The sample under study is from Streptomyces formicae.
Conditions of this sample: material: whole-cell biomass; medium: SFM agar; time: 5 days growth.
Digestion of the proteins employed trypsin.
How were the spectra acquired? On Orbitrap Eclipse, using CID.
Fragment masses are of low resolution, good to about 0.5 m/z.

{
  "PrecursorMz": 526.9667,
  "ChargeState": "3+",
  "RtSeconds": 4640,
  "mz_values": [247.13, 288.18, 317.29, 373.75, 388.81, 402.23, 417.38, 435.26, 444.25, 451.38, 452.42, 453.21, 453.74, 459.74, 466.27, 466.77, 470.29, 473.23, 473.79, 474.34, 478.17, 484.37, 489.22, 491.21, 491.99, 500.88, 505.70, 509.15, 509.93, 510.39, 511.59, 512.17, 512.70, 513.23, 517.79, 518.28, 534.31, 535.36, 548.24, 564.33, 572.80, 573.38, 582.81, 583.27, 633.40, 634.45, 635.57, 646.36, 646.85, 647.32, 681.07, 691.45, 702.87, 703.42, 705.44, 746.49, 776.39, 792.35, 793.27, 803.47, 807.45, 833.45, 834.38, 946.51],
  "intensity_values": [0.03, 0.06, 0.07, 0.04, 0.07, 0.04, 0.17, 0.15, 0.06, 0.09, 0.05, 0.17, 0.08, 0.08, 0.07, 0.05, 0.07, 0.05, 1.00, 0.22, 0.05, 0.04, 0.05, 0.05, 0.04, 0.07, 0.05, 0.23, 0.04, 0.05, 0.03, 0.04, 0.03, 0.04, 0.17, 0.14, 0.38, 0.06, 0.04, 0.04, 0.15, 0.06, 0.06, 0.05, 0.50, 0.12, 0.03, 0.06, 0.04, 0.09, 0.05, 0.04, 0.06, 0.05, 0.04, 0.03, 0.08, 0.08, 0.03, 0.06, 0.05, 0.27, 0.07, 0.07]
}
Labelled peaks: 288.18 y2 | 435.26 y3 | 534.31 y4 | 633.40 y5 | 746.49 y6 | 373.75 y6^2 | 803.47 y7 | 402.23 y7^2 | 466.77 y8^2 | 548.24 b3 | 647.32 b4 | 776.39 b5 | 833.45 b6 | 417.38 b6^2 | 946.51 b7 | 473.79 b7^2 | 572.80 b9^2 | 646.36 b10^2 | 702.87 b11^2 | 535.36 y4 13C | 634.45 y5 13C | 834.38 b6 13C
Best match: [TMTpro]-AGDVEGIVVM[Oxidation]IR (0.99)
Modified residues: a TMTpro tag on the N-terminus and oxidation on M10
Chemical formula: C62[13C]7H120N16[15N]2O21S
Theoretical neutral mass: 1577.8772 Da
Share of listed intensity explained: 56%
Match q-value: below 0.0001
Protein: Alpha/beta hydrolase fold (KY5_7104, A0A291QKM5)
Neutral mass: 1577.878 Da